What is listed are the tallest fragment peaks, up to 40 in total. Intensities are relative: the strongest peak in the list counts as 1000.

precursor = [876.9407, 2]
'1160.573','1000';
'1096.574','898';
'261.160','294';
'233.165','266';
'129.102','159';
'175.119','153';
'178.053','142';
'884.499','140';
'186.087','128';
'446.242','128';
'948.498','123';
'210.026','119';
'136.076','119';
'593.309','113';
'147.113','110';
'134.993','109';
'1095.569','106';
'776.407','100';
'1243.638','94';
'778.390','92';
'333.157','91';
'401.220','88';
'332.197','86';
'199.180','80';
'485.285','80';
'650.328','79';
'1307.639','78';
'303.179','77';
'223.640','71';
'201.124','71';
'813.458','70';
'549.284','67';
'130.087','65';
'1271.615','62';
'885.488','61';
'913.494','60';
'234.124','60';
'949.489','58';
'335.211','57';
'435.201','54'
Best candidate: FLANFPDGLQTM(ox)VGAR
Confidence: high
Modified residues: oxidation on M12 | Calculated monoisotopic mass: 1751.8665 Da | Cleavages seen: 10 of 15 | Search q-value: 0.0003 | Taxon: Saccharomyces cerevisiae | Measured neutral mass: 1751.867 Da | Stretches of unproven order: F1-L2, P6-D7, G8-L9, M12-V13, G14-A15
Identified fragments: y1 (175.12), int. AN (186.09), a2 (233.17), b2 (261.16), y3 (303.18), b3 (332.20), int. ANF (333.16), b4 (446.24), y5-64 (485.29), y5 (549.28), b5 (593.31), y6 (650.33), y7 (778.39), y9-64 (884.50), y9 (948.50), y11-64 (1096.57), y11 (1160.57), y12-64 (1243.64), y12 (1307.64)

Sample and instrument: The study covers Chlamydomonas reinhardtii and Saccharomyces cerevisiae. Conditions of this sample: material: cell lysate; medium: full medium with 2% glucose; extract: GFP-Trap co-immunoprecipitation, on-bead tryptic digest. The proteins had been digested by trypsin. Instrument for these spectra: Q Exactive HF. Multiply charged fragments may be listed at their singly charged m/z, since the data were charge-deconvoluted.